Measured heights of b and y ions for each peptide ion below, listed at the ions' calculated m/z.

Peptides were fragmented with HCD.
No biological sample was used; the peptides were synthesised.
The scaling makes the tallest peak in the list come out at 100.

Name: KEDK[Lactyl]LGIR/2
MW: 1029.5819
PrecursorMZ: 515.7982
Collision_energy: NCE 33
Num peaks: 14
175.119 35 y(1)
258.145 12 b(2)
288.203 17 y(2)
345.224 16 y(3)
372.200 3 b(6)++
373.172 6 b(3)
458.309 23 y(4)
573.288 3 b(4)
658.425 31 y(5)
686.372 2 b(5)
743.393 3 b(6)
773.452 68 y(6)
856.477 2 b(7)
902.494 100 y(7)

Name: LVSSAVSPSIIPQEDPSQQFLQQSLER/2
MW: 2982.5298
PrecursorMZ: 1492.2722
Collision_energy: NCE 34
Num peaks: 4
175.119 51 y(1)
458.261 40 b(5)
1460.749 100 y(12)
1929.930 56 y(16)

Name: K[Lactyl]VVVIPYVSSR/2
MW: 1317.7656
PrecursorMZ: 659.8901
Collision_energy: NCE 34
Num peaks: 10
175.119 100 y(1)
262.151 6 y(2)
300.192 39 b(2)
399.260 36 b(3)
498.329 10 b(4)
708.367 81 y(6)
821.452 31 y(7)
920.520 42 y(8)
1019.588 88 y(9)
1118.657 10 y(10)

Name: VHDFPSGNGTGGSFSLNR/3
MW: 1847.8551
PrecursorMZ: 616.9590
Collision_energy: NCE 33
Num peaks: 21
175.119 29 y(1)
237.135 34 b(2)
289.162 14 y(2)
318.677 4 y(5)++
352.162 34 b(3)
402.246 15 y(3)
427.693 4 b(8)++
456.204 7 b(9)++
489.278 43 y(4)
499.230 35 b(4)
596.283 3 b(5)
636.346 36 y(5)
683.315 8 b(6)
723.378 25 y(6)
740.336 11 b(7)
780.400 45 y(7)
837.421 100 y(8)
854.379 6 b(8)
911.401 11 b(9)
938.469 13 y(9)
995.490 8 y(10)

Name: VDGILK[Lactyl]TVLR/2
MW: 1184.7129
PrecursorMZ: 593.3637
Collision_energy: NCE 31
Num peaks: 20
175.119 27 y(1)
215.103 31 b(2)
272.124 66 b(3)
288.203 10 y(2)
344.721 1 y(5)++
385.208 12 b(4)
387.271 6 y(3)
400.232 8 b(7)++
401.263 16 y(6)++
457.805 2 y(7)++
486.316 1 y(8)++
488.319 67 y(4)
498.292 4 b(5)
506.308 3 b(9)++
688.435 68 y(5)
799.456 4 b(7)
801.519 100 y(6)
914.603 7 y(7)
971.625 42 y(8)
1086.652 31 y(9)

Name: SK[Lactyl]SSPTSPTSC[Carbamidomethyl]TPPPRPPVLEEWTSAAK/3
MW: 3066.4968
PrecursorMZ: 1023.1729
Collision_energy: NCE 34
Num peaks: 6
147.113 61 y(1)
218.150 22 y(2)
288.155 100 b(2)
375.187 46 b(3)
477.267 27 y(5)
887.978 46 y(16)++

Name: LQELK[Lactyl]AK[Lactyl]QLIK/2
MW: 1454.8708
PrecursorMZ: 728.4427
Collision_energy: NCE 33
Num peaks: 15
147.113 47 y(1)
242.150 100 b(2)
260.197 11 y(2)
371.193 34 b(3)
373.281 7 y(3)
484.277 4 b(4)
486.808 4 y(7)++
501.340 10 y(4)
543.350 3 y(8)++
684.393 4 b(5)
701.456 17 y(5)
772.493 35 y(6)
972.609 27 y(7)
1085.693 21 y(8)
1214.735 42 y(9)

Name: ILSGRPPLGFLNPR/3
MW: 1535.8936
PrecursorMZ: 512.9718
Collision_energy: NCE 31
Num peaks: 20
175.119 14 y(1)
227.175 23 b(2)
264.169 1 b(5)++
272.172 6 y(2)
312.695 1 b(6)++
314.207 3 b(3)
352.198 1 y(6)++
371.229 1 b(4)
386.215 2 y(3)
457.266 8 y(8)++
499.299 3 y(4)
505.793 5 y(9)++
576.350 1 b(11)++
612.354 4 y(11)++
646.367 1 y(5)
655.870 100 y(12)++
712.412 32 y(13)++
721.436 1 b(7)
913.525 6 y(8)
1010.578 12 y(9)

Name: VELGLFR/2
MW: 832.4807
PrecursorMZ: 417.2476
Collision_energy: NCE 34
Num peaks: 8
175.119 48 y(1)
229.118 37 b(2)
322.187 10 y(2)
399.224 9 b(4)
435.271 6 y(3)
492.293 49 y(4)
605.377 100 y(5)
734.420 36 y(6)

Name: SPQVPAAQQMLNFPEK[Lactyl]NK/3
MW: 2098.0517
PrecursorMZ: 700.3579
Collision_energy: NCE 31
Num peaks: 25
131.081 5 y(2)++
147.113 52 y(1)
185.092 15 b(2)
261.156 13 y(2)
313.151 42 b(3)
344.187 13 y(5)++
412.219 42 b(4)
417.721 5 y(6)++
461.272 31 y(3)
509.272 4 b(5)
580.309 32 b(6)
590.314 12 y(4)
651.346 23 b(7)
687.367 100 y(5)
779.405 17 b(8)
795.901 5 y(13)++
834.436 19 y(6)
844.427 17 y(14)++
907.463 41 b(9)
948.479 32 y(7)
957.991 4 y(16)++
1038.504 13 b(10)
1061.563 35 y(8)
1192.603 13 y(9)
1265.631 1 b(12)

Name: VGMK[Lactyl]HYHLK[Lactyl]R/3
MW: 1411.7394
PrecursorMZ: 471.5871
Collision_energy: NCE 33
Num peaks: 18
157.097 8 b(2)
175.119 29 y(1)
244.663 1 y(3)++
313.193 8 y(4)++
375.235 17 y(2)
394.724 6 y(5)++
463.221 2 b(7)++
463.254 47 y(6)++
488.254 2 b(4)
488.319 30 y(3)
563.312 47 y(7)++
625.313 2 b(5)
625.378 69 y(4)
628.832 15 y(8)++
657.343 100 y(9)++
788.441 79 y(5)
925.500 53 y(6)
1125.616 8 y(7)

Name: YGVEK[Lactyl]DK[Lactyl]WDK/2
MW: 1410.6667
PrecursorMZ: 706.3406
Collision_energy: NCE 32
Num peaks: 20
147.113 28 y(1)
221.092 100 b(2)
262.140 35 y(2)
320.160 29 b(3)
448.219 40 y(3)
449.203 17 b(4)
482.243 6 y(6)++
482.735 3 b(7)++
546.764 7 y(7)++
596.298 8 y(8)++
624.809 2 y(9)++
648.335 35 y(4)
649.319 14 b(5)
763.362 55 y(5)
963.478 81 y(6)
1092.521 77 y(7)
1150.542 1 b(8)
1191.589 18 y(8)
1248.611 38 y(9)
1265.568 2 b(9)

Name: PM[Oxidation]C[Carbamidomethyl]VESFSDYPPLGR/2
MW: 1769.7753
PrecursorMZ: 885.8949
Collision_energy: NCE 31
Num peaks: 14
175.119 67 y(1)
232.140 36 y(2)
245.095 100 b(2)
442.277 32 y(4)
504.194 1 b(4)
539.330 96 y(5)
634.301 6 y(11)++
702.393 96 y(6)
817.420 22 y(7)
904.452 43 y(8)
1051.521 37 y(9)
1138.553 38 y(10)
1267.595 61 y(11)
1366.664 18 y(12)

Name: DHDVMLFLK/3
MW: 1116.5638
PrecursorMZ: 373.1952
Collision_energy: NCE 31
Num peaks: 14
127.050 1 b(2)++
147.113 50 y(1)
204.136 5 y(3)++
253.093 27 b(2)
260.197 37 y(2)
260.678 1 y(4)++
368.120 65 b(3)
407.265 67 y(3)
467.188 100 b(4)
520.349 74 y(4)
598.229 40 b(5)
651.390 5 y(5)
711.313 6 b(6)
858.381 1 b(7)